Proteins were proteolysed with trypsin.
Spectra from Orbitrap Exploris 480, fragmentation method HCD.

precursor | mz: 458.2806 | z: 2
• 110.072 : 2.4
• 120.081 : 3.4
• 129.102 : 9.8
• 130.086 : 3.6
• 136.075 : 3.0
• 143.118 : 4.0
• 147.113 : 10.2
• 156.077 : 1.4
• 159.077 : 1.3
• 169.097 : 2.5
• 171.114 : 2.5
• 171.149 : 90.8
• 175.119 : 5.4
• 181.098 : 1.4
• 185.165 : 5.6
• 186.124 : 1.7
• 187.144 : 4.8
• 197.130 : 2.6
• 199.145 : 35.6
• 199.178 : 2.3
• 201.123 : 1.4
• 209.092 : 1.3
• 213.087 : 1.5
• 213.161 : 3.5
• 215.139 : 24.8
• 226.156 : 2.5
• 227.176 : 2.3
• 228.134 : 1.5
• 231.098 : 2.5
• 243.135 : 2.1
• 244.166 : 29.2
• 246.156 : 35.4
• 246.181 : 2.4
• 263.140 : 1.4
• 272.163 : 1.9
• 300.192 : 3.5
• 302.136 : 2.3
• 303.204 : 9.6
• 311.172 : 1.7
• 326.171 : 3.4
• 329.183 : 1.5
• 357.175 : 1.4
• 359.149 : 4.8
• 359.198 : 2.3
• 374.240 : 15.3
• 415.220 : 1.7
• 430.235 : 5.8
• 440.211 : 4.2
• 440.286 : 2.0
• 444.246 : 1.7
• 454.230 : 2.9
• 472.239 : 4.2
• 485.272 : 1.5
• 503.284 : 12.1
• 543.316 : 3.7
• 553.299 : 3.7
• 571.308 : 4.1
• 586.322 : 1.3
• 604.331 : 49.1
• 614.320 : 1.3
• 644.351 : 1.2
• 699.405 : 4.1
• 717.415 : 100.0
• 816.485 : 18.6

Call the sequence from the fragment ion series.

Precursor at m/z 458.2806 and 2+, hence neutral mass 914.547 Da.

y ions: C-terminus first, starting mass water plus a proton (19.018):
y1 147.113: +128.095 = K
y2 246.181: +99.068 = V
y3 303.204: +57.023 = G
y4 374.240: +71.036 = A
y5 503.284: +129.044 = E
y6 604.331: +101.047 = T
y7 717.415: +113.084 = L/I
y8 816.485: +99.070 = V
Whole peptide (MH+) minus the last y ion: 99.07 = V

The peptide that matches is VVITEAGVK, with a calculated mass of 914.544 Da. The mass differences alone cannot distinguish L from I.

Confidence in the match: confident, 99%
Assignments:
| m/z | ion |
|---|---|
| 129.102 | y1-H2O |
| 130.086 | y1-NH3 |
| 147.113 | y1 |
| 171.149 | a2 |
| 185.165 | internal VI-CO |
| 187.144 | internal IT-CO |
| 197.130 | internal IT-H2O |
| 199.145 | b2 |
| 213.087 | internal TE-H2O |
| 213.161 | internal VI |
| 215.139 | internal IT |
| 228.134 | internal AGV |
| 231.098 | internal TE |
| 246.181 | y2 |
| 302.136 | internal TEA |
| 303.204 | y3 |
| 357.175 | internal EAGV |
| 374.240 | y4 |
| 415.220 | internal ITEA |
| 485.272 | y5-H2O |
| 503.284 | y5 |
| 586.322 | y6-H2O |
| 604.331 | y6 |
| 699.405 | y7-H2O |
| 717.415 | y7 |
| 816.485 | y8 |